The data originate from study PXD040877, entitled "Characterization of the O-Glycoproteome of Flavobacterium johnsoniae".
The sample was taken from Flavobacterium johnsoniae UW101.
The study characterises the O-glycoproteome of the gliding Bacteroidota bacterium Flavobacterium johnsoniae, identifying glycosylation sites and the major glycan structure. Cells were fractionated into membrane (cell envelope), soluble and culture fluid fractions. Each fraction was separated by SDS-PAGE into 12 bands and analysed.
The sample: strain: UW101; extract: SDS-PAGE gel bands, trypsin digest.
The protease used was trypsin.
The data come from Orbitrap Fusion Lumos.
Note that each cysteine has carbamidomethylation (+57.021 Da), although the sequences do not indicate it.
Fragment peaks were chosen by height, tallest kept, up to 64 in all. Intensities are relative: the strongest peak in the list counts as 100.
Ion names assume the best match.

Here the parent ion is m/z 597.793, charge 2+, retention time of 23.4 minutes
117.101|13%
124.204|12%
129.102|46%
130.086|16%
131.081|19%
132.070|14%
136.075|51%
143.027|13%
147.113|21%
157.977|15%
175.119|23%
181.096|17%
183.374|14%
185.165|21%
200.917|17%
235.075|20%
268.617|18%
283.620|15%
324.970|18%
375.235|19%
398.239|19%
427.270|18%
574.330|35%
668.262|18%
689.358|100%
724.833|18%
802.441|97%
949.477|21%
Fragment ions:
* 175.12 = y(1) +R
* 375.24 = y(3) +SI
* 574.33 = y(5) +AQ
* 689.36 = y(6) +D
* 802.44 = y(7) +L
* 949.48 = y(8) +M[+15.9949]
* 131.08 = a(2)
* 235.08 = SM[+15.9949] internal
Peptide: ASSM[+15.9949]LDAQSIR
Chance of being right: 0.99
Elemental formula: C47H83N15O19S; Calculated mass: 1193.5710 Da; Explained intensity: 46%; Bond coverage: 6 of 10; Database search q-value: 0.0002; Source protein: VWFA domain-containing protein (Fjoh_2058, A5FI82); Position in protein: 1716-1726; Residues whose order the peaks leave open: A1-S3, A7-Q8, S9-I10